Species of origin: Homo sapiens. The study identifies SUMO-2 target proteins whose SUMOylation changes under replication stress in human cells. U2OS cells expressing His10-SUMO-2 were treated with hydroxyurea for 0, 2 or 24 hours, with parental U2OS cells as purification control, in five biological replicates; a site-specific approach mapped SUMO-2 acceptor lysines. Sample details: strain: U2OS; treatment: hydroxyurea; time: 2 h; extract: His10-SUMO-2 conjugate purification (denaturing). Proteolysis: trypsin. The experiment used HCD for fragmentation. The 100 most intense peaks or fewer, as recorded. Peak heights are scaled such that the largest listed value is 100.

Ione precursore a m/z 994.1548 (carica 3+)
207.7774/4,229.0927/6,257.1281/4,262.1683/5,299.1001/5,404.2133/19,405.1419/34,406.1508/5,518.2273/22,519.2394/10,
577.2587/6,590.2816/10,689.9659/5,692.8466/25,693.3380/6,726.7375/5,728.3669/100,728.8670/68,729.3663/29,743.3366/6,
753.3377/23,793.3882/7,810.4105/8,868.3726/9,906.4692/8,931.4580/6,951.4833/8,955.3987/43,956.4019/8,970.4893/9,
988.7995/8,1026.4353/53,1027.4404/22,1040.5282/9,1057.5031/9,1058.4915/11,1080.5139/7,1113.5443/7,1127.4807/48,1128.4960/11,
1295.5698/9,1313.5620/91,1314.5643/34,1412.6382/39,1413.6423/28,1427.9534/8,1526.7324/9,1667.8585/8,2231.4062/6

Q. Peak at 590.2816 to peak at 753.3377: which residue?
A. Gap of 163.0561 observed, consistent with residue mass 163.0633 for tyrosine (Y).

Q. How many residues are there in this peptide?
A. 27 residues.

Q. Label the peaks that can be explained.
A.
| m/z | ion |
|---|---|
| 404.2133 | y_4 |
| 519.2394 | y_5 +D |
| 590.2816 | y_6 +A |
| 753.3377 | y_7 +Y |
| 868.3726 | y_8 +D |
| 955.3987 | y_9 +S |
| 1026.4353 | y_10 +A |
| 1127.4807 | y_11 +T |
| 1313.5620 | y_12 +W |
| 1412.6382 | y_13 +V |
| 405.1419 | b_3 +(carb)-TME |
| 518.2273 | b_4 +L |
| 970.4893 | b_8 |
| 692.8466 | b_12²⁺ |
| 728.3669 | b_13²⁺ +A |
| 1667.8585 | b_15 +LV |
| 229.0927 | int NN |
| 728.8670 | b_13²⁺ M+1 |
| 729.3663 | b_13²⁺ M+2 |
| 956.4019 | y_9 M+1 |
| 1027.4404 | y_10 M+1 |
| 1314.5643 | y_12 M+1 |
| 1413.6423 | y_13 M+1 |

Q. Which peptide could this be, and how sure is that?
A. (carb)-TMELKPLNVSNNALVWTASDYADGEAK
Match confidence: confident, 99%
Close rivals: none

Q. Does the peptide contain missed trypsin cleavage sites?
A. No missed cleavages.